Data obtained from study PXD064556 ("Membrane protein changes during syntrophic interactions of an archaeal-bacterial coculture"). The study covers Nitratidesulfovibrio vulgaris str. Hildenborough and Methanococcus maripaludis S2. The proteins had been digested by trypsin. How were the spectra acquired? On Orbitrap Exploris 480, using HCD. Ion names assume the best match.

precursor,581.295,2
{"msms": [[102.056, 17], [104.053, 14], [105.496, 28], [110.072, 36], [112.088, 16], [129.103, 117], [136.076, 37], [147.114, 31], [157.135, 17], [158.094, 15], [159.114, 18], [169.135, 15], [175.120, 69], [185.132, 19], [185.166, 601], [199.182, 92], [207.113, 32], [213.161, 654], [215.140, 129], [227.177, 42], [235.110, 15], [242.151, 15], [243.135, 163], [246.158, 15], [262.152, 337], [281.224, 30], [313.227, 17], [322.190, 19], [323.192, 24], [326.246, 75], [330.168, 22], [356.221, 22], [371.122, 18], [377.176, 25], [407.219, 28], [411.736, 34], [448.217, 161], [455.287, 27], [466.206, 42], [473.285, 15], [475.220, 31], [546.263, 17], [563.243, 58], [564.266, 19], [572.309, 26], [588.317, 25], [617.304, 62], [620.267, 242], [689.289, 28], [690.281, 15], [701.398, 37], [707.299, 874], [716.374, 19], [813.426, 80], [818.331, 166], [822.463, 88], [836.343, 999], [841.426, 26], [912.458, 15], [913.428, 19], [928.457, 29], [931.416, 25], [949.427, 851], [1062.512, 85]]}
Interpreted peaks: y(1) +R (175.120) | y(2) +S (262.152) | y(3) +D (377.176) | y(4) +A (448.217) | y(5) +D (563.243) | y(6) +G (620.267) | y(7) +S (707.299) | y(8) +E (836.343) | y(9) +I (949.427) | y(9)^2 (475.220) | y(10) +L (1062.512) | b(2) +VL (213.161) | b(3) +I (326.246) | b(4) +E (455.287) | y(1)-NH3 (158.094) | y(7)-H2O (689.289) | y(8)-H2O (818.331) | y(9)-H2O (931.416) | a(2) (185.166) | int(LI-CO) (199.182) | int(IE-CO) (215.140) | int(LI) (227.177) | int(IE) (243.135) | int(IES) (330.168) | int(LIE) (356.221) | immonium E (102.056) | immonium R-NH3 (112.088)
Putative peptide: VLIESGDADSR
Assignment confidence: secure
PTMs: none
Elemental formula: C47H80N14O20
Intensity explained: 84%
Cleavages seen: 10 of 10
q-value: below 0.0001
Organism: Nitratidesulfovibrio vulgaris
Residues the ladder does not order: none
Further peaks fit a co-eluting peptide: AYDPVAADNAR, 2+, precursor 581.78. Ions: b(2) (235.110) | y(2) (246.158) | y(5) (546.263) | y(6) (617.304) | y(7) (716.374) | y(8) (813.426) | y(9) (928.457)